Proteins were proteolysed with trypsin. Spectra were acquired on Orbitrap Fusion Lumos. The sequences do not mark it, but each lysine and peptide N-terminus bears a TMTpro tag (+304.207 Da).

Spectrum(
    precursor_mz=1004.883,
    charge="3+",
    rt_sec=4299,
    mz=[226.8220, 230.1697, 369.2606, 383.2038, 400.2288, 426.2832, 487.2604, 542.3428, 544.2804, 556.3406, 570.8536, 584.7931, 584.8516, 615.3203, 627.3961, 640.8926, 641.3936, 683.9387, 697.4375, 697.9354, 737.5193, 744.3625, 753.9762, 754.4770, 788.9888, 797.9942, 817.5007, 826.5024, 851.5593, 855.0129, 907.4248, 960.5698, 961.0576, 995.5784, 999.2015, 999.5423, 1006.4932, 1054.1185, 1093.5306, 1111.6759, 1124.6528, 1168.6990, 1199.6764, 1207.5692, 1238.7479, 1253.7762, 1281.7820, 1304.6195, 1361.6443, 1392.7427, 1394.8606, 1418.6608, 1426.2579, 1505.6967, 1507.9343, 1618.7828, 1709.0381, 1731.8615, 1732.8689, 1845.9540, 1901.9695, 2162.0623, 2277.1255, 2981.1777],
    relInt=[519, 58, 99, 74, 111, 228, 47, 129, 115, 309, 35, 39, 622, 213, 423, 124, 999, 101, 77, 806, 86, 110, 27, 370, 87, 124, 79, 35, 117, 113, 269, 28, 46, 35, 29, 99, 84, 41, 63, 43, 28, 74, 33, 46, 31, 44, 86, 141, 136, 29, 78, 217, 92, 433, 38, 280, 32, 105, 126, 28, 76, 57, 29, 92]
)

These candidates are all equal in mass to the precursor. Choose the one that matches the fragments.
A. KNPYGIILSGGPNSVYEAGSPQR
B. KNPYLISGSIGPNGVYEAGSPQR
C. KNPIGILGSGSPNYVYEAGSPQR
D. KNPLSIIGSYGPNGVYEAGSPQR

Option A. Series b and y, matched ions: 36 for A, 16 for B, 13 for C and 13 for D.

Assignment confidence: 99%
Matched peaks:
* 369.2606 = b1++
* 383.2038 = y3-NH3+
* 400.2288 = y3+
* 426.2832 = b2++
* 487.2604 = y4+
* 544.2804 = y5+
* 556.3406 = b4++
* 584.8516 = b5++
* 615.3203 = y6+
* 641.3936 = b6++
* 697.9354 = b7++
* 737.5193 = b1+
* 744.3625 = y7+
* 754.4770 = b8++
* 788.9888 = b9-H2O++
* 797.9942 = b9++
* 817.5007 = b10-H2O++
* 826.5024 = b10++
* 851.5593 = b2+
* 855.0129 = b11++
* 907.4248 = y8+
* 960.5698 = b13++
* 999.2015 = p-NH3+++
* 999.5423 = p-NH3+++ isotope
* 1006.4932 = y9+
* 1093.5306 = y10+
* 1111.6759 = b4+
* 1168.6990 = b5+
* 1199.6764 = b17++
* 1207.5692 = y11+
* 1281.7820 = b6+
* 1304.6195 = y12+
* 1361.6443 = y13+
* 1394.8606 = b7+
* 1418.6608 = y14+
* 1505.6967 = y15+
* 1507.9343 = b8+
* 1618.7828 = y16+
* 1709.0381 = b11+
* 1731.8615 = y17+
* 1732.8689 = y17+ isotope
* 1901.9695 = y19+